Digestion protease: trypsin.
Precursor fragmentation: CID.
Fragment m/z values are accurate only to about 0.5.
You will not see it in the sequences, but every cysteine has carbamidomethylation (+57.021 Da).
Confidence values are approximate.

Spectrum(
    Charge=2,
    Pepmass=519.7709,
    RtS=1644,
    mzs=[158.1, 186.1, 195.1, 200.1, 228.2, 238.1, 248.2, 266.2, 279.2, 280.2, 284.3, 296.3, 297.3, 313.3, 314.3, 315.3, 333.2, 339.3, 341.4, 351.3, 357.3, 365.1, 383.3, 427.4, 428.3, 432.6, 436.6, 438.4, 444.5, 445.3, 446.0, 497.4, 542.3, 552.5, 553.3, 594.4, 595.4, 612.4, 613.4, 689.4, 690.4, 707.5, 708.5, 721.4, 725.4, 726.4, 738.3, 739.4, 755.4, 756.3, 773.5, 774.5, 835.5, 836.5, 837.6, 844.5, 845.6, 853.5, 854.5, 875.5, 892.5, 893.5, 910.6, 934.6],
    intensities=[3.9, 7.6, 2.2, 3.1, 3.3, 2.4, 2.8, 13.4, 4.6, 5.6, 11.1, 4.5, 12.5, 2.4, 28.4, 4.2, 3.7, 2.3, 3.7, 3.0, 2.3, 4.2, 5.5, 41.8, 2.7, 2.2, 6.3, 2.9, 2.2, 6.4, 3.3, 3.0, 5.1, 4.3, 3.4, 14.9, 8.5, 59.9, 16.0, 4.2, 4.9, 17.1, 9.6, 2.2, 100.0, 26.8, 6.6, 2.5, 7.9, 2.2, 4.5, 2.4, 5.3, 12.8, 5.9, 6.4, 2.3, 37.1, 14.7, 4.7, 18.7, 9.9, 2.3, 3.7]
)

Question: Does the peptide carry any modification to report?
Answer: None.

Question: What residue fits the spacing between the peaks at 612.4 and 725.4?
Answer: The separation is 113.0, consistent with leucine or isoleucine (L/I) at residue mass 113.1.

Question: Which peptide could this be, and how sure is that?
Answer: NAQLDNVHK [99%]

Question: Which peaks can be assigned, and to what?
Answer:
- 284.3: y2
- 383.3: y3
- 497.4: y4
- 612.4: y5
- 725.4: y6
- 853.5: y7
- 186.1: b2
- 314.3: b3
- 542.3: b5
- 755.4: b7
- 892.5: b8
- 266.2: y2-H2O
- 594.4: y5-H2O
- 707.5: y6-H2O
- 835.5: y7-H2O
- 836.5: y7-NH3
- 296.3: b3-H2O
- 297.3: b3-NH3
- 738.3: b7-NH3
- 875.5: b8-NH3
- 158.1: a2
- 427.4: y7++ or b4
- 613.4: y5 M+1
- 708.5: y6-H2O M+1
- 726.4: y6 M+1
- 739.4: b7-NH3 M+1
- 756.3: b7 M+1
- 837.6: y7-NH3 M+1
- 854.5: y7 M+1
- 893.5: b8 M+1

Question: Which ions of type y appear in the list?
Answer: y2, y3, y4, y5, y6 and y7.

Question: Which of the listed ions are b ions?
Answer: b2, b3, b5, b7 and b8.

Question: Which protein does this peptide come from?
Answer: Fused isobutyryl-CoA mutase (icmF, Q6MLZ8, Bdellovibrio bacteriovorus), residues 1014 to 1022.

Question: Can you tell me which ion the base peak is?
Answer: That peak, m/z 725.4, is y6: the last 6 residues (LDNVHK), charge 1+.